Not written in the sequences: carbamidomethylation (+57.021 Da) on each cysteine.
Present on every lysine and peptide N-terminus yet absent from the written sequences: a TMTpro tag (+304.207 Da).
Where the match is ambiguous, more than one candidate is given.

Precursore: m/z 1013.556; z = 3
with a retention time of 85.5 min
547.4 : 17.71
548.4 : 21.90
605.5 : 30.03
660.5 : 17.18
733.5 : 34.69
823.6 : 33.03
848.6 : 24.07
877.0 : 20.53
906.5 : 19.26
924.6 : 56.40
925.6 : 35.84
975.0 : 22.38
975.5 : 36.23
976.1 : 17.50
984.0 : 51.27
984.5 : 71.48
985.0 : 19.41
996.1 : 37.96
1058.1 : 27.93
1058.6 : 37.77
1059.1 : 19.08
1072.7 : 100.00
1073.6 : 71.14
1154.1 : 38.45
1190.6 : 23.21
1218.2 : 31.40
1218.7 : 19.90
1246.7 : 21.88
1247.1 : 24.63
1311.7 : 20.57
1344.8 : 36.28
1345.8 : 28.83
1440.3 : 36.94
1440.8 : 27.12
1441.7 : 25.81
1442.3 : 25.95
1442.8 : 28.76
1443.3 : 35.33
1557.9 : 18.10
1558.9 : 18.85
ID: IEIYTPPYLYHGSQPELGAGPK
Confidence: 0.99
Modifications: only the fixed ones; Explained intensity: 54%; Backbone bonds with an ion: 10 of 21; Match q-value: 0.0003; Protein: Putative secreted protein (KY5_2989, A0A291Q938); Protein positions: 537-558; Residues the ladder does not order: I1-E2, Y4-T5, P6-Y10, G12-Q14, E16-L17, G18-A19, P21-K22
Identified fragments: {"y8": 1072.7, "y8 M+1": 1073.6, "b5": 924.6, "b14++": 984.0, "y11": 1344.8, "y7": 975.5, "b5 M+1": 925.6, "y5": 733.5, "y3": 605.5, "y11 M+1": 1345.8, "y17++": 1058.1, "y20++": 1247.1, "y19++": 1190.6, "b14-H2O++": 975.0, "y2": 548.4, "b5-H2O": 906.5, "b10 M+1": 1558.9, "b10": 1557.9, "b2": 547.4, "b3": 660.5}

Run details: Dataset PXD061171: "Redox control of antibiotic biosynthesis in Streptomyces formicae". The biological source of the sample is Streptomyces formicae. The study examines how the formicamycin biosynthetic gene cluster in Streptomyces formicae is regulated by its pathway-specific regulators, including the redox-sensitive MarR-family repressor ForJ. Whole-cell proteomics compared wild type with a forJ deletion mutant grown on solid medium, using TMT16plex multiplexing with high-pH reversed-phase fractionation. Sample details: material: whole-cell biomass; medium: SFM agar; time: 5 days growth. Cleaved with trypsin. Acquisition: CID on Orbitrap Eclipse. Fragment masses are of low resolution, good to about 0.5 m/z.